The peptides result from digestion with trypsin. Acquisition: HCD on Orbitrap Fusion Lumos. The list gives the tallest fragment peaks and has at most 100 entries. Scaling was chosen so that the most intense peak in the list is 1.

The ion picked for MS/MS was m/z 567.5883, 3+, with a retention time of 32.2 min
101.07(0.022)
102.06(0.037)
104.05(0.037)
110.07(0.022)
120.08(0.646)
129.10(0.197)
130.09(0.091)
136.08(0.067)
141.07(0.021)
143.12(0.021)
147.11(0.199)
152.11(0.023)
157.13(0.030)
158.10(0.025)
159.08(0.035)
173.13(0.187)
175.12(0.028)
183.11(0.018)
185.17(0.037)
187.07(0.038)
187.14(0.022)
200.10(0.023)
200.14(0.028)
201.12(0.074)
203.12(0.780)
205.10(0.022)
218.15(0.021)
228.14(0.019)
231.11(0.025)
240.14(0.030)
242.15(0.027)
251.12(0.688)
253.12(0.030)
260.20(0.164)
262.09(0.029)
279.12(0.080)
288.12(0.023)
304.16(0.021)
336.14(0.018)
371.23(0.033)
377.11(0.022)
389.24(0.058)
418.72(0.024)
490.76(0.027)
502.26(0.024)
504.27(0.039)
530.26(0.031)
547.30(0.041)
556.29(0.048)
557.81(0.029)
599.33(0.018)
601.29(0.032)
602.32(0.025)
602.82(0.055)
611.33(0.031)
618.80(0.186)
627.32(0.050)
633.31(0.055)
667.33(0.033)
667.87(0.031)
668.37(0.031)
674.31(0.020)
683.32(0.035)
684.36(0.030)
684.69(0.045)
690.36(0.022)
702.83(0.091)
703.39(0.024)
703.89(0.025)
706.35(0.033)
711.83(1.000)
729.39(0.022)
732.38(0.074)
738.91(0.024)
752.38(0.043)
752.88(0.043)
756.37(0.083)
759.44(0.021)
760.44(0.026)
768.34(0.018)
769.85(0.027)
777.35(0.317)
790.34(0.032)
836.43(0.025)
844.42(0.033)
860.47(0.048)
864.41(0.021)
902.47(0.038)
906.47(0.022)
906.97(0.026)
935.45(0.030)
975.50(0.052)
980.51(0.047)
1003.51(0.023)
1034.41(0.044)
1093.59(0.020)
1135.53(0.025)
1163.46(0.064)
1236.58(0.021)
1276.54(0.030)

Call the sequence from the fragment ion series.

The precursor ion (m/z 567.5883, charge 3+) has a neutral mass of 1699.743 Da.

y ladder, read from the C-terminal end, beginning with water plus a proton (19.018):
y1 147.11: +128.09 = K
y2 260.20: +113.09 = L/I
y3 389.24: +129.04 = E
y4 504.27: +115.03 = D
y5 633.31: +129.04 = E
y6 732.38: +99.07 = V
y7 860.47: +128.09 = K
y8 975.50: +115.03 = D
y9 1135.53: +160.03 = C(+57.02)
y10 1236.58: +101.05 = T
Difference between MH+ and the last y ion: 464.17 = a gap, not read here

b series, read from the N-terminus, beginning at a proton (1.007):
b2 279.12: +278.11 = a mass that would fit F + M
b3 336.14: +57.02 = G

Joining the ladders at b 336.14 and y 1236.58: 129.04 = E

From these steps alone: {278.11}GETC(+57.02)DKVEDELK. L = Leu or Ile.

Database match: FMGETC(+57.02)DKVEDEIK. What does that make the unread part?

The gap of 278.11 is FM, calculated 278.109.
Total: 1699.743 Da calculated, 1699.743 Da from the precursor.

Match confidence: 99%
Fragment assignments: 102.06: imm(E), 104.05: imm(M), 120.08: imm(F), 129.10: y1-18, 130.09: y1-17, 147.11: y1, 159.08: internal GE-28, 187.07: internal GE, 251.12: a2, 260.20: y2, 279.12: b2, 288.12: internal GET, 336.14: b3, 371.23: y3-18, 377.11: internal TC(+57.02)D, 389.24: y3, 504.27: y4, 618.80: y10(2+), 633.31: y5, 674.31: y11-18(2+), 683.32: y11(2+), 711.83: y12(2+), 732.38: y6, 768.34: y13-18(2+), 777.35: y13(2+), 860.47: y7, 975.50: y8, 1135.53: y9, 1236.58: y10